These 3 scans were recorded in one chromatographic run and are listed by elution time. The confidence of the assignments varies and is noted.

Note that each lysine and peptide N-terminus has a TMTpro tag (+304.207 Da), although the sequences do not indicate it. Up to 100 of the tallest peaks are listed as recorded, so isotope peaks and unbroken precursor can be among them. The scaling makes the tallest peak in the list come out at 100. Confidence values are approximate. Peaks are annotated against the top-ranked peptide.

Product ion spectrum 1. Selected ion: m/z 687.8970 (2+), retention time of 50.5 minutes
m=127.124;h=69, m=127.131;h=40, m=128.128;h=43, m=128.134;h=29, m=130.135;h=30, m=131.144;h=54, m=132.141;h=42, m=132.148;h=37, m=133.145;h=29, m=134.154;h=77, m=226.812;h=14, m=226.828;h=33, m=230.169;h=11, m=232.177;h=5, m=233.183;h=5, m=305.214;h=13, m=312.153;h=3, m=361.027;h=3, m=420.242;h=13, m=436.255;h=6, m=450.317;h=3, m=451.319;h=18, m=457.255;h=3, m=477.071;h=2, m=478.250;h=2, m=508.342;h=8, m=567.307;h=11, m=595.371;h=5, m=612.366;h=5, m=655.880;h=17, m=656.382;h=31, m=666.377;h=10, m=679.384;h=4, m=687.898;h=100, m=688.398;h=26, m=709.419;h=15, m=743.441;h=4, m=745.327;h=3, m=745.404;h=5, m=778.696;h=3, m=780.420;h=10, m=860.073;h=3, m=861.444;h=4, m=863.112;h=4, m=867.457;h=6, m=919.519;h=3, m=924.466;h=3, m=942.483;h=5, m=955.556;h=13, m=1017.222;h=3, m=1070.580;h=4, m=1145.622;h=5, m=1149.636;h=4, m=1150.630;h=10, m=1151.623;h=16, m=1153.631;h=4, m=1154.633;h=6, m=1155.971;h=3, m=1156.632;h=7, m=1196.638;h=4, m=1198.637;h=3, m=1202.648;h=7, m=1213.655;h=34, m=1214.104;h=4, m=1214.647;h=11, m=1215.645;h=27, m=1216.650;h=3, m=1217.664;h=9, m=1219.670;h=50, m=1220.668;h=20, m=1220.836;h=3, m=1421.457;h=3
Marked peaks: y1 +K at 451.319 | y2 +G at 508.342 | y3 +S at 595.371 | y4 +N at 709.419 | y6 +FV at 955.556 | b1 +D at 420.242 | b2 +F at 567.307 | b3 +V at 666.377 | b4 +N at 780.420 | b5 +S at 867.457 | b6 +G at 924.466 | precursor-NH3++ at 679.384 | precursor++ at 687.898 | tag ion at 305.214 | tag reporter at 127.124 | tag reporter at 127.131 | tag reporter at 128.128 | tag reporter at 128.134 | tag reporter at 130.135 | tag reporter at 131.144 | tag reporter at 132.141 | tag reporter at 132.148 | tag reporter at 133.145 | tag reporter at 134.154 | precursor++ M+1 at 688.398
Peptide call: DFVNSGK
Estimated probability: 75%
Lower-ranked matches: n/a
Measured neutral mass: 1373.779 Da

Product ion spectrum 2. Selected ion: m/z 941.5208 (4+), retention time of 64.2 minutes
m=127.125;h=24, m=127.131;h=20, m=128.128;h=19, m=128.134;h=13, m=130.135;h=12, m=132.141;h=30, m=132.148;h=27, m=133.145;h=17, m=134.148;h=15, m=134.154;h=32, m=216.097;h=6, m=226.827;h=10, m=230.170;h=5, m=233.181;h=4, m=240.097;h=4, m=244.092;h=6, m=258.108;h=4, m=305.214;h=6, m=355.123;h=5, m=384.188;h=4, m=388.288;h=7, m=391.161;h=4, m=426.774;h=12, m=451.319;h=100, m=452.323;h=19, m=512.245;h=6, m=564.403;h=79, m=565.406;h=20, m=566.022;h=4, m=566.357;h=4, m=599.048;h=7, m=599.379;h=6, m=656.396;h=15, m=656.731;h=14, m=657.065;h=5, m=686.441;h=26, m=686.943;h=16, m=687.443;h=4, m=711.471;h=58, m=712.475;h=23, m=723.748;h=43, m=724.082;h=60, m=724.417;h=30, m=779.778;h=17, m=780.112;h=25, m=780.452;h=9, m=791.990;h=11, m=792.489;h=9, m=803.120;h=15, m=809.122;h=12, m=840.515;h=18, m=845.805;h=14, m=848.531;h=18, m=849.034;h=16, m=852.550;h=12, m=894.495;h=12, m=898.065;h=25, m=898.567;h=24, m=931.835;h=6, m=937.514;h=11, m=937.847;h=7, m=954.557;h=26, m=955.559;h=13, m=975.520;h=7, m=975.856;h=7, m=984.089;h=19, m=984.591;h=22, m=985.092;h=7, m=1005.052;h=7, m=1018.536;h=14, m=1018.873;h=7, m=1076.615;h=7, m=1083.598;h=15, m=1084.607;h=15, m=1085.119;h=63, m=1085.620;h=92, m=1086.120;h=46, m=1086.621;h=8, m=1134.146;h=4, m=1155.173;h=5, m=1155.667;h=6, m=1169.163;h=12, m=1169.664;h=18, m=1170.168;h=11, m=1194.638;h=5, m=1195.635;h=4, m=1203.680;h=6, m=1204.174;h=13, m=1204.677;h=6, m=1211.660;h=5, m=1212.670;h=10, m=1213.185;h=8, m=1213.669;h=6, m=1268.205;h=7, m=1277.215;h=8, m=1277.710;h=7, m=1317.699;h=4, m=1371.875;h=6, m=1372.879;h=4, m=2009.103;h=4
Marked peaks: y1 +K at 451.319 | y2 +L at 564.403 | y3 +F at 711.471 | y4 +E at 840.515 | y5 +N at 954.557 | y6 +E at 1083.598 | y7 +Q at 1211.660 | b2 +KD at 852.550 | b2++ at 426.774 | b4 +SK at 1371.875 | b4++ at 686.441 | b6++ +PN at 791.990 | b7++ +I at 848.531 | b7+++ at 566.022 | b8++ +V at 898.065 | b8+++ at 599.048 | b10++ +GD at 984.089 | b10+++ at 656.396 | b12++ +SD at 1085.119 | b12+++ at 723.748 | b14++ +PA at 1169.163 | b14+++ at 779.778 | b15++ +S at 1212.670 | y7-NH3 at 1194.638 | b12-NH3++ at 1076.615 | b15-H2O++ at 1203.680 | b15-NH3++ at 1204.174 | b16-NH3++ at 1268.205 | internal SQ at 216.097 | internal QE-H2O at 240.097 | internal EN at 244.092 | internal QE at 258.108 | internal PASQ at 384.188 | internal NEF at 391.161 | internal PASQQ at 512.245 | tag ion at 305.214 | tag reporter at 127.125 | tag reporter at 127.131 | tag reporter at 128.128 | tag reporter at 128.134 | tag reporter at 130.135 | tag reporter at 132.141 | tag reporter at 132.148 | tag reporter at 133.145 | tag reporter at 134.148 | tag reporter at 134.154 | y1 M+1 at 452.323 | y2 M+1 at 565.406 | b7+++ M+1 at 566.357 | b8+++ M+1 at 599.379 | b10+++ M+1 at 656.731 | b10+++ M+2 at 657.065 | b4++ M+1 at 686.943 | b4++ M+2 at 687.443 | y3 M+1 at 712.475 | b12+++ M+1 at 724.082 | b12+++ M+2 at 724.417 | b14+++ M+1 at 780.112 | b14+++ M+2 at 780.452 | b6++ M+1 at 792.489 | b7++ M+1 at 849.034 | b8++ M+1 at 898.567 | y5 M+1 at 955.559 | b10++ M+1 at 984.591 | b10++ M+2 at 985.092 | y6 M+1 at 1084.607 | b12++ M+1 at 1085.620 | b12++ M+2 at 1086.120 | b12++ M+3 at 1086.621 | b14++ M+1 at 1169.664 | b14++ M+2 at 1170.168 | y7-NH3 M+1 at 1195.635 | b15-NH3++ M+1 at 1204.677 | b4 M+1 at 1372.879
Peptide call: KDSKPNIVGDSDPASQQENEFLK
Estimated probability: 99%
Lower-ranked matches: n/a
Theoretical neutral mass: 3762.0582 Da
Measured neutral mass: 3762.054 Da

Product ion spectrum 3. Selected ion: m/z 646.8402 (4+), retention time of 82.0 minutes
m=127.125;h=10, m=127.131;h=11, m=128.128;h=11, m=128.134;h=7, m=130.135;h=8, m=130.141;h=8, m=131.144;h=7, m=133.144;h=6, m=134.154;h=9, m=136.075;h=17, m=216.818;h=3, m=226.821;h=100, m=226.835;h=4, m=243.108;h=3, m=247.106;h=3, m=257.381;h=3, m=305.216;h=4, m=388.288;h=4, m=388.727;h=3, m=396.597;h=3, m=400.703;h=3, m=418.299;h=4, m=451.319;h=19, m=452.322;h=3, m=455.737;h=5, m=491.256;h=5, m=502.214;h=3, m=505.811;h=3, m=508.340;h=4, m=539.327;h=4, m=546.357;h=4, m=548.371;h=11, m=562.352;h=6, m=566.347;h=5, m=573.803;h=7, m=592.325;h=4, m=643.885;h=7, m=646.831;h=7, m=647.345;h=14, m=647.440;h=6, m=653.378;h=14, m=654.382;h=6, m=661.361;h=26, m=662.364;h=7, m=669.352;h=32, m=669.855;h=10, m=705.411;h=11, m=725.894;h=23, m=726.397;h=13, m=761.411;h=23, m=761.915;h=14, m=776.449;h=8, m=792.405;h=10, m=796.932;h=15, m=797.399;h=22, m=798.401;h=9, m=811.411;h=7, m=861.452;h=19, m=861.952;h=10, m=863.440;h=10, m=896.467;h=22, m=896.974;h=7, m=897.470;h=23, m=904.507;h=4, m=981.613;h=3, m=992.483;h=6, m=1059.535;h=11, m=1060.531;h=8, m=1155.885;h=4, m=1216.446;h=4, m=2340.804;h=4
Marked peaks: y4 at 491.256 | y6 +GI at 661.361 | y7 +M at 792.405 | y8 +A at 863.440 | y9 +E at 992.483 | b9++ at 669.352 | b10++ +I at 725.894 | b11++ +A at 761.411 | b12++ +A at 796.932 | b13++ +E at 861.452 | tag ion at 305.216 | tag reporter at 127.125 | tag reporter at 127.131 | tag reporter at 128.128 | tag reporter at 128.134 | tag reporter at 130.135 | tag reporter at 130.141 | tag reporter at 131.144 | tag reporter at 133.144 | tag reporter at 134.154 | y6 M+1 at 662.364 | b9++ M+1 at 669.855 | b10++ M+1 at 726.397 | b11++ M+1 at 761.915 | b13++ M+1 at 861.952
Peptide call: GFLSVREDEIAAEAMGINTTR
Estimated probability: 90%
Lower-ranked matches: n/a
Theoretical neutral mass: 2583.3287 Da
Measured neutral mass: 2583.332 Da

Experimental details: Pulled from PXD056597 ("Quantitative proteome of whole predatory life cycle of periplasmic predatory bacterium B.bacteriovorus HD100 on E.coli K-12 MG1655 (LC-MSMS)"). Sample source (organism): Bdellovibrio bacteriovorus HD100. Conditions of this sample: strain: HD100 and K-12 MG1655; material: cell pellet; genotype: wild type; medium: Ca/HEPES buffer. Cleavage enzyme: trypsin. Analysis was carried out on Orbitrap Fusion Lumos.